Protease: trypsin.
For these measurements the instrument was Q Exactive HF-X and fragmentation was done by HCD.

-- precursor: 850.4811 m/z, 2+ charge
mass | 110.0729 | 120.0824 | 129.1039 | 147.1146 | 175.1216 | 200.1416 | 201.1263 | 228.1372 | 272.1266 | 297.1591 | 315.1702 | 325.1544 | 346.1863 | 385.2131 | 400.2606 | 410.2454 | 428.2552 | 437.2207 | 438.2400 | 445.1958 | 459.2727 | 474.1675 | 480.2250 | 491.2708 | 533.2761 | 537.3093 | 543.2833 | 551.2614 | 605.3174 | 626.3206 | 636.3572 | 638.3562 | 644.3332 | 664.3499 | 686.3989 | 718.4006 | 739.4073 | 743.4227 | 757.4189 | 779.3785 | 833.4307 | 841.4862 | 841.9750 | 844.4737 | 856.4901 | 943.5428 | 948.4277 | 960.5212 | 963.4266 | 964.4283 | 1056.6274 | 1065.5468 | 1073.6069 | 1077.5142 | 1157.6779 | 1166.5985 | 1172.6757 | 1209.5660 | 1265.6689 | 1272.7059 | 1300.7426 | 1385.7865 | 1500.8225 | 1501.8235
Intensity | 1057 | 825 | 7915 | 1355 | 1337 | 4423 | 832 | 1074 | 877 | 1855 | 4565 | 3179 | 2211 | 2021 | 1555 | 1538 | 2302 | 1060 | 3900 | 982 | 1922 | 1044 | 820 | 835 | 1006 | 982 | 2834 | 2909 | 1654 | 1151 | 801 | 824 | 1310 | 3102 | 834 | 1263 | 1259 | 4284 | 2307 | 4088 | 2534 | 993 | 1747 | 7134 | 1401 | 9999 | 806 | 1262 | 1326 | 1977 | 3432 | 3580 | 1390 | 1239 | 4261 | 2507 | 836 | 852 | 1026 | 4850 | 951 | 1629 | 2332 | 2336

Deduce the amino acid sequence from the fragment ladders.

A precursor at m/z 850.4811 with charge 2+ means a neutral mass of 1698.948 Da.

y series, C-terminal residue first, counted from water plus a proton (19.018):
y1 175.1216: +156.1038 = R
y3 346.1863: +171.0647 = possibly G + N
y4 459.2727: +113.0864 = L/I
y6 686.3989: +227.1262 = possibly A + R, or L/I + N, or Q + V
y7 743.4227: +57.0238 = G
y8 844.4737: +101.0510 = T
y9 943.5428: +99.0691 = V
y10 1056.6274: +113.0846 = L/I
y11 1157.6779: +101.0505 = T
y12 1272.7059: +115.0280 = D
y13 1385.7865: +113.0806 = L/I
y14 1500.8225: +115.0360 = D
Whole peptide (MH+) minus the last y ion: 199.13 = possibly A + K

Series: b; read from: N-terminus; start: a proton (1.007):
b2 200.1416: +199.1343 = possibly A + K
b3 315.1702: +115.0286 = D
b4 428.2552: +113.0850 = L/I
b5 543.2833: +115.0281 = D
b6 644.3332: +101.0499 = T
b7 757.4189: +113.0857 = L/I
b8 856.4901: +99.0712 = V

Partial sequence: [199.1343 Da]DLDTLVTG[227.1262 Da]L[171.0647 Da]R. L = Leu or Ile.

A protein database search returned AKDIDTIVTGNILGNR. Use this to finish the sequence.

199.1343: AK, 199.132 by calculation
227.1262: NI, 227.127 by calculation
171.0647: GN, 171.064 by calculation
The whole peptide comes to 1698.926 Da, against 1698.948 measured.

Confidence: very strong, 99%
Ions assigned: 175.1216 [y1], 200.1416 [b2], 201.1263 [VT internal], 228.1372 [NI internal], 297.1591 [b3-H2O], 315.1702 [b3], 346.1863 [y3], 400.2606 [a4], 410.2454 [b4-H2O], 428.2552 [b4], 445.1958 [DIDT internal], 459.2727 [y4], 543.2833 [b5], 626.3206 [b6-H2O], 644.3332 [b6], 686.3989 [y6], 739.4073 [b7-H2O], 743.4227 [y7], 757.4189 [b7], 841.9750 [precursor-NH3++], 844.4737 [y8], 856.4901 [b8], 943.5428 [y9], 1056.6274 [y10], 1157.6779 [y11], 1272.7059 [y12], 1385.7865 [y13], 1500.8225 [y14], 1501.8235 [y14 13C]
Apparently also in the isolation window: TNSVQVLTLNSELQR, charge 2, m/z 851.47; its peaks: 960.5212 [y8], 1073.6069 [y9], 1172.6757 [y10], 1300.7426 [y11]